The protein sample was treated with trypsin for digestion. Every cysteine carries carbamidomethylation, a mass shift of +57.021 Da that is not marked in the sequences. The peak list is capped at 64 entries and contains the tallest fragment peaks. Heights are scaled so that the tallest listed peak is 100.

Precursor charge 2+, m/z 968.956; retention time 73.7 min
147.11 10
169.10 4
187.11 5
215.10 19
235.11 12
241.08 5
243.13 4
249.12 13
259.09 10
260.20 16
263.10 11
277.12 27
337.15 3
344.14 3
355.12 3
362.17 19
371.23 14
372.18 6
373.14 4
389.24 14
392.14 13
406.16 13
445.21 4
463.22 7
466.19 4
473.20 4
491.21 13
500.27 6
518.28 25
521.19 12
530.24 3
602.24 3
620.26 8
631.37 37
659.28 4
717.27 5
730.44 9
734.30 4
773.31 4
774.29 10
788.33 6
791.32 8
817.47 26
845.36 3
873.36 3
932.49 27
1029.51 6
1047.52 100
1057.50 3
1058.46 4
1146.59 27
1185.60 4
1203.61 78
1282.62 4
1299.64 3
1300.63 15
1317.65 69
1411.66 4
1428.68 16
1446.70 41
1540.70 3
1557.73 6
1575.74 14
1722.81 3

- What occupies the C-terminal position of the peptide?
  Lysine [K].

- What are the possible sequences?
  VDFEENGVDDSVLEELK
P(correct): 0.99

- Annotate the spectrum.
  147.11 y1; 187.11 a2; 215.10 b2; 235.11 internal DF-CO; 241.08 internal EE-H2O; 243.13 internal LE; 249.12 internal FE-CO; 259.09 internal EE; 260.20 y2; 263.10 internal DF; 277.12 internal FE; 362.17 b3; 371.23 y3-H2O; 372.18 internal LEE; 373.14 internal EEN; 389.24 y3; 392.14 internal DFE; 406.16 internal FEE; 463.22 a4; 473.20 b4-H2O; 491.21 b4; 500.27 y4-H2O; 518.28 y4; 521.19 internal DFEE; 602.24 b5-H2O; 620.26 b5; 631.37 y5; 717.27 b6-NH3; 730.44 y6; 734.30 b6; 773.31 b7-H2O; 774.29 b7-NH3; 791.32 b7; 817.47 y7; 873.36 b8-NH3; 932.49 y8; 1029.51 y9-H2O; 1047.52 y9; 1146.59 y10; 1185.60 y11-H2O; 1203.61 y11; 1299.64 y12-H2O; 1300.63 y12-NH3; 1317.65 y12; 1428.68 y13-H2O; 1446.70 y13; 1557.73 y14-H2O; 1575.74 y14; 1722.81 y15

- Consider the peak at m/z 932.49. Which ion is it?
  The peak at m/z 932.49 is y8: the last 8 residues (DSVLEELK), charge 1+.

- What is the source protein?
  Transcription initiation factor IIA large subunit (SMACR_05746, A0A8S8ZQN5), residues 23 to 39.

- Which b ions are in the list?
  b2, b3, b4, b5, b6 and b7.

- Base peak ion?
  m/z 1047.52 is y9: the last 9 residues (DDSVLEELK), charge 1+.